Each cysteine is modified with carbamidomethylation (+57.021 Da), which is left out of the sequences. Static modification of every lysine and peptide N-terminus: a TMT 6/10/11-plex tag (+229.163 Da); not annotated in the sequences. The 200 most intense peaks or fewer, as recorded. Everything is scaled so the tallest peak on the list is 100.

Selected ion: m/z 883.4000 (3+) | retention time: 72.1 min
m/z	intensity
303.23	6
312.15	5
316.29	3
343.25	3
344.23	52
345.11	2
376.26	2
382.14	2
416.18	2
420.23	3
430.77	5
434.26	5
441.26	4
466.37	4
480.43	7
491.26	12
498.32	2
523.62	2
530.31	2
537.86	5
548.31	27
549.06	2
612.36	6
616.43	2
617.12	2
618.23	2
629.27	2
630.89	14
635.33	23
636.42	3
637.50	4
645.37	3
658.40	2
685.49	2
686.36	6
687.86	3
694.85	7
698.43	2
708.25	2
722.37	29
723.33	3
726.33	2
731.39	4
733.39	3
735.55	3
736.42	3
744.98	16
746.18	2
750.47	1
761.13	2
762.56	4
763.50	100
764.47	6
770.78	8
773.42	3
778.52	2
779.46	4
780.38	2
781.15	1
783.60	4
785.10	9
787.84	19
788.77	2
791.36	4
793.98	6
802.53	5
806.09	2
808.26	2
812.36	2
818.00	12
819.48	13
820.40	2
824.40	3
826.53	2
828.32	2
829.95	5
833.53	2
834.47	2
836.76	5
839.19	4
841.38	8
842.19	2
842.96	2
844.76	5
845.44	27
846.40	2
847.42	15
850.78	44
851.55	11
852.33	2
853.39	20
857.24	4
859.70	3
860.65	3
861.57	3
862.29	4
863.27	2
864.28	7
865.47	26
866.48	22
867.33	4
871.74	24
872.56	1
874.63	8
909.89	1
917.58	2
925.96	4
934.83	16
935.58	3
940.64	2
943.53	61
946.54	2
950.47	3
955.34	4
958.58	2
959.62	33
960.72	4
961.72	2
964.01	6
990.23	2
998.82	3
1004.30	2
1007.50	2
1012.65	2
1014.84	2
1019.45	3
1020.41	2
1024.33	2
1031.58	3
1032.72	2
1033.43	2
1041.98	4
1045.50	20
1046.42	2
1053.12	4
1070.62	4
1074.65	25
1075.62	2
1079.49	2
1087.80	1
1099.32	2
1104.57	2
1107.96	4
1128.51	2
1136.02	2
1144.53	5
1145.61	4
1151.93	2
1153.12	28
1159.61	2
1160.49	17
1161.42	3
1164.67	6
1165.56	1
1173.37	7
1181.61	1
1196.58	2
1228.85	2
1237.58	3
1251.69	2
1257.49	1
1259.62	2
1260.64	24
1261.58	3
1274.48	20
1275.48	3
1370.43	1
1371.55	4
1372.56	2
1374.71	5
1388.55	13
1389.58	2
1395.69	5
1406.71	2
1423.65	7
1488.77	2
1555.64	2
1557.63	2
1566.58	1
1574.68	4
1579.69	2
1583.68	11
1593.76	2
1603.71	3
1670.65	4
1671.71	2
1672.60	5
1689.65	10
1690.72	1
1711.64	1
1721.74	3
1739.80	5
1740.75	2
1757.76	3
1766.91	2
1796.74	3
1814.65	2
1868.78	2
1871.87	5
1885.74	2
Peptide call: NPPPQPVDWNNDYCSSGGMQR (prob. 0.99)
Molecular formula: C109[13C]4H167N32[15N]O37S2; Precursor error: +1.3 ppm; Explained intensity: 52%; Cleavages seen: 17 of 20; Protein match: Thymocyte selection-associated high mobility group box protein TOX (TOX, O94900); Protein positions: 499-519; Neutral mass: 2647.178 Da
Peak identities: b5+ at 763.50, y16++ at 943.53, b1+ at 344.23, b7+ at 959.62, y7+ at 722.37, y20++ at 1153.12, y14++ at 845.44, y5+ at 548.31, y8-NH3+ at 865.47, b8+ at 1074.65, b9+ at 1260.64, y6+ at 635.33, y9+ at 1045.50, y11+ at 1274.48, y13++ at 787.84, y10+ at 1160.49, b11++ at 744.98, b9++ at 630.89, y12+ at 1388.55, y4+ at 491.26, y14+ at 1689.65, y12++ at 694.85, b5+ iso1 at 764.47, b14++ at 964.01, y2+ at 303.23, b10+ at 1374.71, y3+ at 434.26, b2+ at 441.26, y13+ at 1574.68, b7+ iso1 at 960.72, y6+ iso1 at 636.42, a1+ at 316.29, y7+ iso1 at 723.33, y10+ iso1 at 1161.42, y11+ iso1 at 1275.48, b10++ at 687.86, b20++ at 1237.58, b9+ iso1 at 1261.58, y9+ iso1 at 1046.42, b8+ iso1 at 1075.62, y16+ at 1885.74, b13+ at 1766.91, y12+ iso1 at 1389.58, y14+ iso1 at 1690.72

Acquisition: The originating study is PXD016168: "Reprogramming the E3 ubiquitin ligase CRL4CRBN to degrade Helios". The sample originates from Homo sapiens. The sample: run type: fraction series; strain: Jurkat; material: cells; health: T-cell acute lymphoblastic leukemia cell line; time: 4 hours; tmt channels: vehicle (DMSO) x3, ALV1 1 µM, ALV2 1 µM; fraction: 9. Digestion: trypsin. Acquisition: CID on Orbitrap Fusion Lumos. Low-resolution MS/MS; allow 0.5 m/z on fragment masses.